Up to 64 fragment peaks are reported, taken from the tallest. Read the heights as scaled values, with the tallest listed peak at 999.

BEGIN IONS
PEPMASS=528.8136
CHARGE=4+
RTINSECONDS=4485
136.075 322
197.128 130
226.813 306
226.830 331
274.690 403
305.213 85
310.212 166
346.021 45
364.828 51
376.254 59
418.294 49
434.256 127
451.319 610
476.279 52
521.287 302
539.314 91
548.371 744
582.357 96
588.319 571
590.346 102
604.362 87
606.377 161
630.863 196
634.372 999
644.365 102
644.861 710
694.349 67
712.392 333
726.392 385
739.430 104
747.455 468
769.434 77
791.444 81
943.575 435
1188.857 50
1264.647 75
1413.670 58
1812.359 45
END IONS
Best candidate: [TMTpro]-NGVSDRLELYLPK[TMTpro] (confidence 0.99)
PTMs: a TMTpro tag on the N-terminus and a TMTpro tag on K13 | Molecular formula: C83[13C]14H160N20[15N]4O27 | Calculated monoisotopic mass: 2111.2236 Da | Mass error: +0.8 ppm | Share of listed intensity explained: 44% | Bonds covered: 6 of 12 | Precursor neutral mass: 2111.225 Da
Labelled peaks: 136.075 [Imm-Y] | 274.690 [y2++] | 305.213 [tag ion] | 451.319 [y1+] | 476.279 [b2+] | 548.371 [y2+] | 588.319 [b8++] | 644.365 [b4-H2O+] | 644.861 [b9++] | 726.392 [b10++]

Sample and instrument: Proteins were subjected to digestion with trypsin. Measured on Orbitrap Fusion Lumos.